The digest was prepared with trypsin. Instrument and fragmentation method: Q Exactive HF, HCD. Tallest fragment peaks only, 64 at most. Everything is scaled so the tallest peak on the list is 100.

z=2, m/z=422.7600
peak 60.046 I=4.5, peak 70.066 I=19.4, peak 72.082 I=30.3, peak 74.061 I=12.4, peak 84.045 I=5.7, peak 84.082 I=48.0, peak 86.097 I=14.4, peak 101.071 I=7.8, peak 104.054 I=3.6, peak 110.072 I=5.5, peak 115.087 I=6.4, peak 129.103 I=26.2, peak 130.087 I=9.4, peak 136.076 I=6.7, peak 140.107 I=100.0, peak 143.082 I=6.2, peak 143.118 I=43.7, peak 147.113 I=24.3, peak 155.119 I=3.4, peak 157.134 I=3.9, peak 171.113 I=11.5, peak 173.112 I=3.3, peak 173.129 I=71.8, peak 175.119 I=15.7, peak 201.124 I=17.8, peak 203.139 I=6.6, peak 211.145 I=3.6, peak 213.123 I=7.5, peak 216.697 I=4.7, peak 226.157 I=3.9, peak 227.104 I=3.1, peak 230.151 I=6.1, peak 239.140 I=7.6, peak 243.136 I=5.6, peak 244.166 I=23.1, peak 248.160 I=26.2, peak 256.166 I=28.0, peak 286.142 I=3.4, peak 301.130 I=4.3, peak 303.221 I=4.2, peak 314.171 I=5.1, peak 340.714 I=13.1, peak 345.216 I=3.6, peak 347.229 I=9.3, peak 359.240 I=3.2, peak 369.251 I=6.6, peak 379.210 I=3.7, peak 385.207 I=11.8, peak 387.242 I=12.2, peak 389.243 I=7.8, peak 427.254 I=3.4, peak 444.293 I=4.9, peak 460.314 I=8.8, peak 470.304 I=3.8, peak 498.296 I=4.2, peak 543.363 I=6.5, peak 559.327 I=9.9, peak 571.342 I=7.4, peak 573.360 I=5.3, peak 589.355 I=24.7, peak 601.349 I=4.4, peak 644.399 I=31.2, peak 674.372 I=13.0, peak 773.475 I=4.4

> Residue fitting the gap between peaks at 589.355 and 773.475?
The difference is 184.120, which corresponds to lysine (K) with propionylation, residue mass 184.121.

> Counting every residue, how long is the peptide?
7 amino acid residues.

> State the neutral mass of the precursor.
Multiplying (m/z − 1.00728) by 2 gives a neutral mass of 843.505 Da.

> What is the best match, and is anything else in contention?
AK(+56.03)ELVTK, 0.90

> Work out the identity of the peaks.
72.082  imm V
74.061  imm T
84.045  imm E-H2O
84.082  imm K-NH3
86.097  imm L/I
129.103  y1-H2O
130.087  y1-NH3
147.113  y1
230.151  y2-H2O
239.140  b2-NH3
248.160  y2
256.166  b2
347.229  y3
385.207  b3
387.242  y6++
427.254  K(+56.03)EL internal
460.314  y4
498.296  b4
571.342  y5-H2O
589.355  y5
773.475  y6

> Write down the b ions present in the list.
b2, b3 and b4.